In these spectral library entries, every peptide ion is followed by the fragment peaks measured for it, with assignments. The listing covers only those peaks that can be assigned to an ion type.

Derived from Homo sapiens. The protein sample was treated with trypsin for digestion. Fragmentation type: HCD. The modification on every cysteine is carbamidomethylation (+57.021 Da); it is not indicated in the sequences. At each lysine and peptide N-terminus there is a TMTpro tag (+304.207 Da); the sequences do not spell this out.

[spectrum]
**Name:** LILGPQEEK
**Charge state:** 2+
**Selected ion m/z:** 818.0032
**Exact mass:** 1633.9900
mass/charge	Relative	ion
155.081	3	internal GP
226.118	4	internal PQ
283.140	3	internal GPQ
305.215	32	cleaved tag
355.161	2	internal PQE
390.305	30	a1
412.183	2	internal GPQE
418.299	100	b1
451.321	37	y1
484.203	3	internal PQEE
503.388	9	a2
531.383	73	b2
562.353	3	y2-H2O
580.362	19	y2
616.470	6	a3
644.467	47	b3
691.394	3	y3-H2O
701.488	26	b4
709.405	18	y3
809.002	2	parent-H2O++
820.438	3	y4-NH3
898.610	2	a6
916.508	2	y5-H2O
917.504	2	y5-H2O isotope
926.594	4	b6
934.516	37	y5
973.530	4	y6-H2O
991.538	59	y6
1055.646	8	b7
1086.609	2	y7-H2O
1087.610	2	y7-H2O isotope
1104.622	31	y7
1184.689	7	b8
1217.705	16	y8
How sure: 99%

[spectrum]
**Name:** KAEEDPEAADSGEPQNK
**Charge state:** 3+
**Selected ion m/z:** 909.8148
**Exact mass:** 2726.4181
mass/charge	Relative	ion
298.140	6	internal PEA
305.216	21	cleaved tag
340.161	4	internal PQN
347.214	3	y3++
369.265	5	b1++
387.228	4	y4-NH3++
395.741	18	y4++
396.242	19	y4++ isotope
451.320	34	y1
469.303	10	b3++
484.202	4	internal PEAAD
533.825	5	b4++
548.336	6	y2-NH3
565.362	47	y2
582.334	4	b5-H2O++
591.336	76	b5++
591.838	100	b5++ isotope
676.396	7	y3-NH3
693.424	11	y3
704.385	17	b7++
704.884	25	b7++ isotope
705.387	26	b7++ 2nd isotope
737.519	11	b1
739.901	6	b8++
773.455	7	y4-NH3
790.474	80	y4
832.933	6	b10++
937.601	4	b3
976.542	7	y6
977.540	8	y6 isotope
1063.570	8	y7
1064.577	9	y7 isotope
1178.603	4	y8
1181.667	19	b5
1249.630	6	y9
1250.638	8	y9 isotope
1320.662	5	y10
How sure: 99%